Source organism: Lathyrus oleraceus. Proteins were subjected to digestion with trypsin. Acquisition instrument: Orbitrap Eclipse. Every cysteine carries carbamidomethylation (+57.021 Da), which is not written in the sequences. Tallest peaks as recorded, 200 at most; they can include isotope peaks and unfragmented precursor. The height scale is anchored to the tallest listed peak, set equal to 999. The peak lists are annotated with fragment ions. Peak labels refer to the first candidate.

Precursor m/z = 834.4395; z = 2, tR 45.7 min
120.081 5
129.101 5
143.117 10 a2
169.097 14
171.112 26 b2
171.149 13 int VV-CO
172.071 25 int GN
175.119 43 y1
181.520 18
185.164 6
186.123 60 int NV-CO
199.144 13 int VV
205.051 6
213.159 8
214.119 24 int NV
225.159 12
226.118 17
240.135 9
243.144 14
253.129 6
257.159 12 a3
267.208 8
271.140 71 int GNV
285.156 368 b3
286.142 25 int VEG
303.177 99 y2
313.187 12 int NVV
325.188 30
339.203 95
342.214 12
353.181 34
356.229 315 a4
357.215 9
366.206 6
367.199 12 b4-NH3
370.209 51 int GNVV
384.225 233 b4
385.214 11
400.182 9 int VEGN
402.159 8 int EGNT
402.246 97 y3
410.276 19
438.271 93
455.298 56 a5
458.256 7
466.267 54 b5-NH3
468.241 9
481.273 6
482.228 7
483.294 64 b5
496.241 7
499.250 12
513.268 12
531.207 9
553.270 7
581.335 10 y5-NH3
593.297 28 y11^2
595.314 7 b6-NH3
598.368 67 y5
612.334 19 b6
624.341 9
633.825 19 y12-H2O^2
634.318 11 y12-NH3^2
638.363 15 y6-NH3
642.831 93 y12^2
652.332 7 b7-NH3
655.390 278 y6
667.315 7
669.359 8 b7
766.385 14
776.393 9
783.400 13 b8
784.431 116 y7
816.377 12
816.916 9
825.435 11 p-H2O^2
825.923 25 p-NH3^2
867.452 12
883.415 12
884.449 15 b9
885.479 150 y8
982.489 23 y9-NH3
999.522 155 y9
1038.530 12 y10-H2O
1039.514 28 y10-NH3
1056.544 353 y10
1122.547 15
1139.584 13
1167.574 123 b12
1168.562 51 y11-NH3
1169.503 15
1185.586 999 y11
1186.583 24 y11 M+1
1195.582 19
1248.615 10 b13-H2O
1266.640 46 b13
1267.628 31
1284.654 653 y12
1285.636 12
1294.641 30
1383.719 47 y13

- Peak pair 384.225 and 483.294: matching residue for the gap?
  They sit 99.069 apart, and that matches valine (V) (residue mass 99.068).

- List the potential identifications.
  LGNVVEGNTEGPVVQR [confident]

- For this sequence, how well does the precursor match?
  The calculated m/z comes out at 834.4392, for an error of +0.4 ppm.

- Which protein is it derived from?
  Protein TOC75, chloroplastic (TOC75, Q43715, Pisum sativum), residues 368 to 383 (shared; other genes: 1).